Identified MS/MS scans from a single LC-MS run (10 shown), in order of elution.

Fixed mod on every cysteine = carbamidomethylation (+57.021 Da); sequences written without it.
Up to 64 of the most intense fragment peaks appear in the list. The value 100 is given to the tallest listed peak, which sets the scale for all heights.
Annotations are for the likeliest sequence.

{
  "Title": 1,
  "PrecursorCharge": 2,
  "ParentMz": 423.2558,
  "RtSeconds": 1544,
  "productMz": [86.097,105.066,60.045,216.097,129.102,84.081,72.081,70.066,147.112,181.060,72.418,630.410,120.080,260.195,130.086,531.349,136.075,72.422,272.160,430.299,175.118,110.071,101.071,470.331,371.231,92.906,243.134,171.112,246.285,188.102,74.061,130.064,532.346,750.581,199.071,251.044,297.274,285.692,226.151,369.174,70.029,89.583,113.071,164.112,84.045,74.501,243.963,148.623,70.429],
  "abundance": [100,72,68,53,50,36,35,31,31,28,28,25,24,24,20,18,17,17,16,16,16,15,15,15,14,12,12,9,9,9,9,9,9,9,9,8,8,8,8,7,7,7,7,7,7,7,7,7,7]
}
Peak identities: {"147.11": "y1+", "260.20": "y2+", "430.30": "y4+", "531.35": "y5+", "630.41": "y6+", "216.10": "b2+", "129.10": "y1-H2O+", "130.09": "y1-NH3+", "371.23": "y7-NH3++", "199.07": "b2-NH3+", "60.05": "a1+", "188.10": "a2+", "171.11": "internal GI", "272.16": "internal TGI", "72.08": "imm(V)", "74.06": "imm(T)", "84.05": "imm(Q-NH3)", "84.08": "imm(K-NH3)", "86.10": "imm(L/I)", "101.07": "imm(Q)"}
Rank 1: SQVTGILK, confident, 99%
Theoretical neutral mass: 844.5018 Da
Share of listed intensity explained: 57%
Backbone bonds with an ion: 5 of 7

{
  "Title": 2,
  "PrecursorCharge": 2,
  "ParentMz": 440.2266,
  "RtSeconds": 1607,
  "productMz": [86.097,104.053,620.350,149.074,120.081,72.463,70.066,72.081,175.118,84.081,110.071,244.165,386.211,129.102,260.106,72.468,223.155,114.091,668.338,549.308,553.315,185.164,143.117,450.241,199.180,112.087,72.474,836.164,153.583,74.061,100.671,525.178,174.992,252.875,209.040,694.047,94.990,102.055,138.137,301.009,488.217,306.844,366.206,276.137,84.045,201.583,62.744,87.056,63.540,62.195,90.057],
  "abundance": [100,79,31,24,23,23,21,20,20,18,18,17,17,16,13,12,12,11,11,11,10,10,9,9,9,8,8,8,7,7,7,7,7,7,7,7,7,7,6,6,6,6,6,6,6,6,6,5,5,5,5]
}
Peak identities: {"175.12": "y1+", "450.24": "y3+", "549.31": "y4+", "620.35": "y5+", "260.11": "b2+", "72.08": "imm(V)", "84.05": "imm(Q-NH3)", "104.05": "imm(M)", "112.09": "imm(R-NH3)", "120.08": "imm(F)"}
Rank 1: MQAVFQR, fairly confident, 95%
Theoretical neutral mass: 878.4433 Da
Share of listed intensity explained: 31%
Backbone bonds with an ion: 4 of 6

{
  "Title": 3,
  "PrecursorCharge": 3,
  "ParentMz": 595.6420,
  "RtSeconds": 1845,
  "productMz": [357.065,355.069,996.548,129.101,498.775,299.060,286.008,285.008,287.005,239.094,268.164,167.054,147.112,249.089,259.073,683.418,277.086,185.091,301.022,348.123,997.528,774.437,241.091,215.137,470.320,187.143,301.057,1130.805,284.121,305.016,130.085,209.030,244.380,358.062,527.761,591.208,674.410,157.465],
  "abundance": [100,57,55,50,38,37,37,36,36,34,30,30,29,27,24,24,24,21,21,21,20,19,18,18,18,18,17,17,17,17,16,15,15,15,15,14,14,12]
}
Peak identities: {"147.11": "y1+", "683.42": "y6+", "996.55": "y9+", "498.78": "y9++", "277.09": "b2+", "348.12": "b3+", "129.10": "y1-H2O+", "130.09": "y1-NH3+", "259.07": "b2-H2O+", "249.09": "a2+"}
Rank 1: M(+15.99)EATLLNPSEHGLTKK, fairly confident, 90%
Theoretical neutral mass: 1783.9138 Da
Share of listed intensity explained: 30%
Backbone bonds with an ion: 5 of 15

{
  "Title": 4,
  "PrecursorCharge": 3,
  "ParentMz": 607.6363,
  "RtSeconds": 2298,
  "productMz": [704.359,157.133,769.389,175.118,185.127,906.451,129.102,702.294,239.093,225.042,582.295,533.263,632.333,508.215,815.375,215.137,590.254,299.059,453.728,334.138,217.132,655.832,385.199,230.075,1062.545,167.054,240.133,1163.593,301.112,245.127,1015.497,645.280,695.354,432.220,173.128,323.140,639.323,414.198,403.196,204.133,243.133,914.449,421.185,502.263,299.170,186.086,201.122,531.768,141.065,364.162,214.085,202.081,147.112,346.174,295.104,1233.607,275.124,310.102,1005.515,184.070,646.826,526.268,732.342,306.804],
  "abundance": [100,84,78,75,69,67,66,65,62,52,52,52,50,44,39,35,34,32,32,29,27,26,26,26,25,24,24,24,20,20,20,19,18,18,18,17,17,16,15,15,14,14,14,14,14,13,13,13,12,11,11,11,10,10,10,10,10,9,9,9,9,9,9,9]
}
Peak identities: {"175.12": "y1+", "432.22": "y4+", "533.26": "y5+", "632.33": "y6+", "769.39": "y7+", "385.20": "y7++", "906.45": "y8+", "453.73": "y8++", "1005.52": "y9+", "1062.55": "y10+", "531.77": "y10++", "1163.59": "y11+", "582.30": "y11++", "655.83": "y12++", "704.36": "y13++", "185.13": "b2+", "299.17": "b3+", "414.20": "b4+", "695.35": "b13++", "646.83": "y12-H2O++", "815.38": "b16-NH3++", "157.13": "a2+", "173.13": "internal VT-CO", "186.09": "internal AN", "201.12": "internal VT", "202.08": "internal ND-CO", "217.13": "internal PF-CO", "230.08": "internal ND", "245.13": "internal PF", "275.12": "internal HH", "301.11": "internal AND", "346.17": "internal PFT", "403.20": "internal PFTG", "502.26": "internal PFTGV", "639.32": "internal PFTGVH"}
Rank 1: LANDPFTGVHHVTAADR, confident, 99%
Theoretical neutral mass: 1819.8965 Da
Share of listed intensity explained: 62%
Backbone bonds with an ion: 13 of 16

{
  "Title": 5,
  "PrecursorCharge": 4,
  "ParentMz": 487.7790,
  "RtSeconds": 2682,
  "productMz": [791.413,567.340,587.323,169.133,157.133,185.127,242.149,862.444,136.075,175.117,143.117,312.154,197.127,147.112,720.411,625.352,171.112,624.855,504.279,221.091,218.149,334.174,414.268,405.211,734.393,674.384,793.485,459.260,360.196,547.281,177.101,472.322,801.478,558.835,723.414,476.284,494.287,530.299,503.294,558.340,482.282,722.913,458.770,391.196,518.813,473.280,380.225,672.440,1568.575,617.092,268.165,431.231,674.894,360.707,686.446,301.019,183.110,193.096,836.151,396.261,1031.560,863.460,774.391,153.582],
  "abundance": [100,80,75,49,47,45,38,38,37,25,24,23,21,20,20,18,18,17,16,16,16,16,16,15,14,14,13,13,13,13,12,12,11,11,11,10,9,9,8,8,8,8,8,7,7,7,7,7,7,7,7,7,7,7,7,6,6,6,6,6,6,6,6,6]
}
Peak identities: {"147.11": "y1+", "218.15": "y2+", "414.27": "y4+", "793.49": "y8+", "518.81": "y10++", "567.34": "y11++", "624.86": "y12++", "674.38": "y13++", "722.91": "y14++", "482.28": "y14+++", "221.09": "b2+", "334.17": "b3+", "405.21": "b4+", "504.28": "b5+", "396.26": "y4-H2O+", "558.34": "y11-H2O++", "193.10": "a2+", "476.28": "a5+", "242.15": "internal GLA", "268.17": "internal AVP", "312.15": "internal PVD", "380.23": "internal PPGK", "136.08": "imm(Y)", "625.35": "y12++ isotope", "723.41": "y14++ isotope"}
Rank 1: YGLAVPVDPSRPPGKPVAK, confident, 99%
Theoretical neutral mass: 1947.0942 Da
Share of listed intensity explained: 38%
Backbone bonds with an ion: 12 of 18

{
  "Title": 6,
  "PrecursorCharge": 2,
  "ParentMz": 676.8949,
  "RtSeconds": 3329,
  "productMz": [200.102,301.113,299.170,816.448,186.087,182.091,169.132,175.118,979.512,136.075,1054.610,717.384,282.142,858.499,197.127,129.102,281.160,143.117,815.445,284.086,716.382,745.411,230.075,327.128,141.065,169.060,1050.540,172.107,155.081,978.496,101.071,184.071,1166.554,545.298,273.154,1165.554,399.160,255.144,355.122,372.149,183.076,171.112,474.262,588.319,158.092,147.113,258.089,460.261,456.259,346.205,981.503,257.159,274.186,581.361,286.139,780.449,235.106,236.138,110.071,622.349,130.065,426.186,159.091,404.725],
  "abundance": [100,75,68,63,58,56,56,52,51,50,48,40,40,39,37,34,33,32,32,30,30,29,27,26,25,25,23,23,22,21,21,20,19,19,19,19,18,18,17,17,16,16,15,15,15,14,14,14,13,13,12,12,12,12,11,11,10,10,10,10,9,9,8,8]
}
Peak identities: {"147.11": "y1+", "346.21": "y3+", "474.26": "y4+", "545.30": "y5+", "745.41": "y7+", "858.50": "y8+", "1054.61": "y10+", "200.10": "b2+", "299.17": "b3+", "129.10": "y1-H2O+", "257.16": "y2-H2O+", "182.09": "b2-H2O+", "183.08": "b2-NH3+", "281.16": "b3-H2O+", "282.14": "b3-NH3+", "101.07": "a1+", "172.11": "a2+", "581.36": "internal PVLSLA"}
Rank 1: QAVPVLSLAQAQK, confident, 99%
Theoretical neutral mass: 1351.7823 Da
Share of listed intensity explained: 34%
Backbone bonds with an ion: 8 of 12
Likely interfering peptide: ANDAYVQQWVR (2+, m/z 675.33): y1+ 175.12, b2+ 186.09, y2+ 274.19, b3+ 301.11, b4+ 372.15, y3+ 460.26, y4+ 588.32, y5+ 716.38, y6+ 815.45

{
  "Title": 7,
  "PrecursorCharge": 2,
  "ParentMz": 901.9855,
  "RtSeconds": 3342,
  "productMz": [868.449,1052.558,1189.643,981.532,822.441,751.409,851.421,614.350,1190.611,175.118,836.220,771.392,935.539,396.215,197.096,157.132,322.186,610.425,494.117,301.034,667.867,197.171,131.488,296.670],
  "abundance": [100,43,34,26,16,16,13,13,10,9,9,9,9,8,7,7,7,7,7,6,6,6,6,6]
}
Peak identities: {"175.12": "y1+", "771.39": "y6+", "868.45": "y7+", "981.53": "y8+", "1052.56": "y9+", "1189.64": "y10+", "614.35": "b6+", "751.41": "b7+", "822.44": "b8+", "935.54": "b9+", "851.42": "y7-NH3+", "157.13": "a2+", "322.19": "internal LHA"}
Rank 1: ALTTNLHALPPLEQER, fairly confident, 90%
Theoretical neutral mass: 1801.9686 Da
Share of listed intensity explained: 79%
Backbone bonds with an ion: 6 of 15

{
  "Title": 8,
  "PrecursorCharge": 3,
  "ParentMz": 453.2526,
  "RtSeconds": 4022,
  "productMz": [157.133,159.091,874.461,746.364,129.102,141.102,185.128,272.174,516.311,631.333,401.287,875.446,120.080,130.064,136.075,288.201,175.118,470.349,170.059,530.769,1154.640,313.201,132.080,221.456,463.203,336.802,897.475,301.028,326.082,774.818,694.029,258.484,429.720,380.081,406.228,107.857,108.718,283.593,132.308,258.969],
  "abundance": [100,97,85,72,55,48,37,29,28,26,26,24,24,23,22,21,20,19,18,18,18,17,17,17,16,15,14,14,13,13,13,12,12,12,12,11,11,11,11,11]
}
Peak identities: {"175.12": "y1+", "288.20": "y2+", "401.29": "y3+", "516.31": "y4+", "631.33": "y5+", "746.36": "y6+", "874.46": "y7+", "530.77": "y8++", "185.13": "b2+", "157.13": "a2+", "159.09": "imm(W)"}
Rank 1: LALWKDDDILR, confident, 99%
Theoretical neutral mass: 1356.7402 Da
Share of listed intensity explained: 50%
Backbone bonds with an ion: 9 of 10

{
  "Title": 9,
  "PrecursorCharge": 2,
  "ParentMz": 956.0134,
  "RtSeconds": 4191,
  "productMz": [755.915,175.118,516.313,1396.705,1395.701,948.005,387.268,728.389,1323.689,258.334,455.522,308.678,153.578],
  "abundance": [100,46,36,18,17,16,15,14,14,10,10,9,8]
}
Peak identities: {"175.12": "y1+", "387.27": "y3+", "516.31": "y4+", "728.39": "y6+", "755.92": "y13++", "1395.70": "b13+", "1323.69": "y11-NH3+", "1396.71": "b13+ isotope"}
Rank 1: ATLDGLTQLRNPDEVLR, fairly confident, 90%
Theoretical neutral mass: 1910.0221 Da
Share of listed intensity explained: 83%
Backbone bonds with an ion: 5 of 16

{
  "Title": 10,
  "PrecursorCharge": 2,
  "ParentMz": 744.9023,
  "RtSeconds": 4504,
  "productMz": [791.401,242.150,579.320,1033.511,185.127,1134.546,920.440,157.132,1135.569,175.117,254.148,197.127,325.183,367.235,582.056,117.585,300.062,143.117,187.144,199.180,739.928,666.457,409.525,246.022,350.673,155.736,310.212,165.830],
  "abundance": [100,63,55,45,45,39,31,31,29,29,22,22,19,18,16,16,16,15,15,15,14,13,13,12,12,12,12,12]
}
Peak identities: {"175.12": "y1+", "579.32": "y4+", "791.40": "y6+", "920.44": "y7+", "185.13": "b2+", "242.15": "b3+", "157.13": "a2+"}
Rank 1: ALGLTLEPDIQYR, confident, 99%
Theoretical neutral mass: 1487.7984 Da
Share of listed intensity explained: 48%
Backbone bonds with an ion: 6 of 12

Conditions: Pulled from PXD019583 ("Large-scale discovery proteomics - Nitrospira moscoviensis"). Sample organism: Nitrospira moscoviensis. Recorded for this sample: run type: fraction series; strain: M-1; genome: NZ_CP011801.1; material: cells; medium: NOB mineral salts medium with nitrite; setting: membrane bioreactor, steady state; extract: soluble protein fraction, high pH reversed-phase fractionated; fraction: high pH fraction 5. The sample was digested using trypsin. What were the spectra measured on? Q Exactive.